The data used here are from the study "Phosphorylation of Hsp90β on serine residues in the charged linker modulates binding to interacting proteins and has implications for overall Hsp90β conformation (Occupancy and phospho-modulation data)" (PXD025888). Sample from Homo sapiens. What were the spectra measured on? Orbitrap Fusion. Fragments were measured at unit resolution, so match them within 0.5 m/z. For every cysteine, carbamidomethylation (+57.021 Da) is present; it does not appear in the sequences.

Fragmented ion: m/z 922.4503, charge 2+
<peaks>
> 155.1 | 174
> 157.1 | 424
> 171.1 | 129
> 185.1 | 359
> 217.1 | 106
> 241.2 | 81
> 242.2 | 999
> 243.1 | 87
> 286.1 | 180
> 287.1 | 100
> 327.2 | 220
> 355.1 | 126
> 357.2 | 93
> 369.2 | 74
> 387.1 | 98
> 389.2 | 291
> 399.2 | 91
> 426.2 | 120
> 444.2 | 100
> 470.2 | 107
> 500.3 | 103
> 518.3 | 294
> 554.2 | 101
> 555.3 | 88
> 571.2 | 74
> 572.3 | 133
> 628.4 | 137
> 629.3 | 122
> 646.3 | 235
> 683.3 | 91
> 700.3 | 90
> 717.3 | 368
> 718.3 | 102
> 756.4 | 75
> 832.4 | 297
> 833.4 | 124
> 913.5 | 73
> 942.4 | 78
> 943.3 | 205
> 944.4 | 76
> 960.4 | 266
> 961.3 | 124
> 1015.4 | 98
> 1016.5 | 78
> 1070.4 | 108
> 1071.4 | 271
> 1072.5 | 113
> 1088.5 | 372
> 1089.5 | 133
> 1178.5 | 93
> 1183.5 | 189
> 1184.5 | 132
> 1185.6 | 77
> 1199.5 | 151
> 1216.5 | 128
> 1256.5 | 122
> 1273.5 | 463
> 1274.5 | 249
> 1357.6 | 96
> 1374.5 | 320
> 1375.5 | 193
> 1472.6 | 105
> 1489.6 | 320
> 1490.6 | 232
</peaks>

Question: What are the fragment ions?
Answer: 155.1 = y1 +K[Label:13C(6)15N(2)]; 242.2 = y2 +S; 389.2 = y3 +F; 518.3 = y4 +E; 646.3 = y5 +Q; 717.3 = y6 +A; 832.4 = y7 +D; 960.4 = y8 +Q; 1088.5 = y9 +Q; 1216.5 = y10 +Q; 1273.5 = y11 +G; 1374.5 = y12 +T; 1489.6 = y13 +D; 185.1 = b2 +AL; 355.1 = b4 +GL; 470.2 = b5 +D; 571.2 = b6 +T; 628.4 = b7 +G; 756.4 = b8 +Q; 500.3 = y4-H2O; 700.3 = y6-NH3; 942.4 = y8-H2O; 1070.4 = y9-H2O; 1071.4 = y9-NH3; 1199.5 = y10-NH3; 1256.5 = y11-NH3; 1357.6 = y12-NH3; 1472.6 = y13-NH3; 157.1 = a2; 327.2 = a4; 913.5 = prec-H2O²⁺; 718.3 = y6 13C; 833.4 = y7 13C; 961.3 = y8 13C; 1072.5 = y9-NH3 13C; 1089.5 = y9 13C; 1274.5 = y11 13C; 1375.5 = y12 13C; 1490.6 = y13 13C

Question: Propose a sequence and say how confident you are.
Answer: ALGLDTGQQQDAQEFSK[Label:13C(6)15N(2)]
How sure: confident